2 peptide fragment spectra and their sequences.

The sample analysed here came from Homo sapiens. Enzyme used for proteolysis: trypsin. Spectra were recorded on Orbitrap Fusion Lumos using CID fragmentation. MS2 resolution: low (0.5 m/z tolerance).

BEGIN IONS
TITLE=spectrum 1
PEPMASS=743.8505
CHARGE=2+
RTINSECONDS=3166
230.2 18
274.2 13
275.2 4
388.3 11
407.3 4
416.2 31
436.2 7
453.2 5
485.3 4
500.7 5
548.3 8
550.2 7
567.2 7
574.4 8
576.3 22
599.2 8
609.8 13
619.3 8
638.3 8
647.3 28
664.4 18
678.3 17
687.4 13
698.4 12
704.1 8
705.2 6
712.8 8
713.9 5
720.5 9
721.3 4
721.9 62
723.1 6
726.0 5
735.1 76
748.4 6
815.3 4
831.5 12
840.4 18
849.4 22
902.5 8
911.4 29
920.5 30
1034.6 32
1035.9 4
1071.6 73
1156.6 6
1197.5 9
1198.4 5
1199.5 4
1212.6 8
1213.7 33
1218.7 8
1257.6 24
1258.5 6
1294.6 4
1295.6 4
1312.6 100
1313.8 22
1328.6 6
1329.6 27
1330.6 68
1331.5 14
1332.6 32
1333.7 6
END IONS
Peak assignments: {"388.3": "a1", "416.2": "b1", "436.2": "y3-NH3", "453.2": "y3", "548.3": "a2", "550.2": "y4-NH3", "567.2": "y4", "576.3": "b2", "619.3": "a3", "638.3": "y5", "647.3": "b3", "720.5": "a4", "735.1": "p-H2O(2+)", "748.4": "b4", "831.5": "b5-H2O", "840.4": "y7", "849.4": "b5", "902.5": "b6-H2O", "911.4": "y8", "920.5": "b6", "1034.6": "b7", "1071.6": "y9", "1197.5": "b8", "1198.4": "b8 iso1", "1294.6": "b9-H2O", "1295.6": "b9-NH3", "1312.6": "b9", "1313.8": "b9 iso1"}
Interpretation: (tmt)-WC(cam)ATTANYDR
How sure: 99%
Other possibilities: none close

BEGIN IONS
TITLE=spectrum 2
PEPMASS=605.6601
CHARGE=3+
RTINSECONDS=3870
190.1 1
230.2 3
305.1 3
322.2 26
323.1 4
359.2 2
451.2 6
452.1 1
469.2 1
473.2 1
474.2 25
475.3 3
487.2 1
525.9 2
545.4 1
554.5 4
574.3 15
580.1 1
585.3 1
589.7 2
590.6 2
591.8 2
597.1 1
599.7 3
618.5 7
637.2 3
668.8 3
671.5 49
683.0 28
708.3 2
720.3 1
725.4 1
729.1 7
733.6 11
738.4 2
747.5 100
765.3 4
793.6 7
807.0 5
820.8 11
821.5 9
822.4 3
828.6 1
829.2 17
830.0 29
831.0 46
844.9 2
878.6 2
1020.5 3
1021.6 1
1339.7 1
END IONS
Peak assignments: {"305.1": "y2-NH3", "322.2": "y2", "359.2": "b1", "451.2": "y3", "452.1": "y3 iso1", "474.2": "b2", "475.3": "b2 iso1", "554.5": "y7(2+)", "599.7": "p-H2O(3+)", "618.5": "b7(2+)", "637.2": "b3", "671.5": "y9(2+)", "683.0": "b8(2+)", "708.3": "b4", "729.1": "y10(2+)", "747.5": "b9(2+)", "765.3": "b5", "820.8": "b10(2+)"}
Interpretation: (tmt)-EDYAGLK(tmt)EEFR
How sure: 99%
Other possibilities: none close